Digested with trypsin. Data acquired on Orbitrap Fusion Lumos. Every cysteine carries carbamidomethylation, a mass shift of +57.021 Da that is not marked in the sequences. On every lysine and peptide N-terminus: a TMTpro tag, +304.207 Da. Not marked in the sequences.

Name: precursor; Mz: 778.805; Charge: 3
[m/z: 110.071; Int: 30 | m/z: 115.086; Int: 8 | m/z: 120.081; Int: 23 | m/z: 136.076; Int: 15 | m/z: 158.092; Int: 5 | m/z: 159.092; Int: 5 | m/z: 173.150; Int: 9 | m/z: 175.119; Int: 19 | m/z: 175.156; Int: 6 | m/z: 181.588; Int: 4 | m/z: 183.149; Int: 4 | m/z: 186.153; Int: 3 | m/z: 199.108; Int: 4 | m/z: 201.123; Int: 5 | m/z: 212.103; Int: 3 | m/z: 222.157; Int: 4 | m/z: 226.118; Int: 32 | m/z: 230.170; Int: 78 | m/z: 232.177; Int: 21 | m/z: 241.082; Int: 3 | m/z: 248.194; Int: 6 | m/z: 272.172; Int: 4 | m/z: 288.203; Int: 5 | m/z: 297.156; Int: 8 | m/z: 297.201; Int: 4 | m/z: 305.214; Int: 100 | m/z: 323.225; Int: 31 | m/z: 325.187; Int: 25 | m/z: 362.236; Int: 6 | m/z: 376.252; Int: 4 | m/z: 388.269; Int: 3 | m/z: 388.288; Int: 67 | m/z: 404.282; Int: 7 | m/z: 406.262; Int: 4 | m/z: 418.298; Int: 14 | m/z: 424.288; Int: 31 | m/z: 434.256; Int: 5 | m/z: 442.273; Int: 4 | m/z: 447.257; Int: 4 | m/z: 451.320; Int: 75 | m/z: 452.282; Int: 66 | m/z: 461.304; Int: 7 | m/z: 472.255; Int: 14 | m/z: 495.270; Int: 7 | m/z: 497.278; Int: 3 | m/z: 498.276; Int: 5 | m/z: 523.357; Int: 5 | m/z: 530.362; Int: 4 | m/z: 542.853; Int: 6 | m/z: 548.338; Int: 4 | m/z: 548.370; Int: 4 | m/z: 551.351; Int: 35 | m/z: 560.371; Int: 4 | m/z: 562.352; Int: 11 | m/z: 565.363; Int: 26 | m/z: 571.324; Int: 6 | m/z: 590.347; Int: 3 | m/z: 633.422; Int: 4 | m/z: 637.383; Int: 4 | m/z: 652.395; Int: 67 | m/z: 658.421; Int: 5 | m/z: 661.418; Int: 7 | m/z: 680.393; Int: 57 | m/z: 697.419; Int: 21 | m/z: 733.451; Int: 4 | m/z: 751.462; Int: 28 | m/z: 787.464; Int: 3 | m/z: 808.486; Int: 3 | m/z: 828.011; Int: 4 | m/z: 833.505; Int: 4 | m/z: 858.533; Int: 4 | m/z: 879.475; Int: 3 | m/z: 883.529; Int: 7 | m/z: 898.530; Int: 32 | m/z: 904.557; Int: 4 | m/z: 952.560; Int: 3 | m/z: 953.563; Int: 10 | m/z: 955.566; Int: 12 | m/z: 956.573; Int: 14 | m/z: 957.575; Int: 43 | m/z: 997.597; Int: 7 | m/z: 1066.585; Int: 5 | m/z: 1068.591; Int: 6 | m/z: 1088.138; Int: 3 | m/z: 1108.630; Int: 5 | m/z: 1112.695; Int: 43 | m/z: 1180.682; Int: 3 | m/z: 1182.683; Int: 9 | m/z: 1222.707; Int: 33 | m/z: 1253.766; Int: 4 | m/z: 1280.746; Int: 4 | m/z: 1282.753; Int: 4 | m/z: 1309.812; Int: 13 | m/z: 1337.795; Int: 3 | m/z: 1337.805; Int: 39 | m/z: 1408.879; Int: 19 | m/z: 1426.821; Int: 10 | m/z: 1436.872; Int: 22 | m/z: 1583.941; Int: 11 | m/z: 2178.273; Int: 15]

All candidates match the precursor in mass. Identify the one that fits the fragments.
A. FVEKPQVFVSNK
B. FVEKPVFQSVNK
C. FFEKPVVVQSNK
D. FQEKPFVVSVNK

A
b and y ion matches: 15 for A, 10 for B, 4 for C and 5 for D.

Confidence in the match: 99%
Fragment ions:
  120.081 imm. F
  226.118 internal PQ
  305.214 intact tag
  325.187 internal PQV
  424.288 a1
  451.320 y1
  452.282 b1
  472.255 internal PQVF
  523.357 a2
  530.362 internal KP
  548.338 y2-NH3
  551.351 b2
  562.352 internal EK
  565.363 y2
  571.324 internal PQVFV
  652.395 y3
  658.421 internal KPQ
  661.418 internal VEK
  680.393 b3
  733.451 y4-H2O
  751.462 y4
  787.464 internal EKPQ
  828.011 y9^2
  883.529 y10-H2O^2
  898.530 y5
  997.597 y6
  1108.630 y7-NH3
  1112.695 b4
  1222.707 y8
  1309.812 a6
  1337.805 b6
  1408.879 a7
  1436.872 b7
  1583.941 b8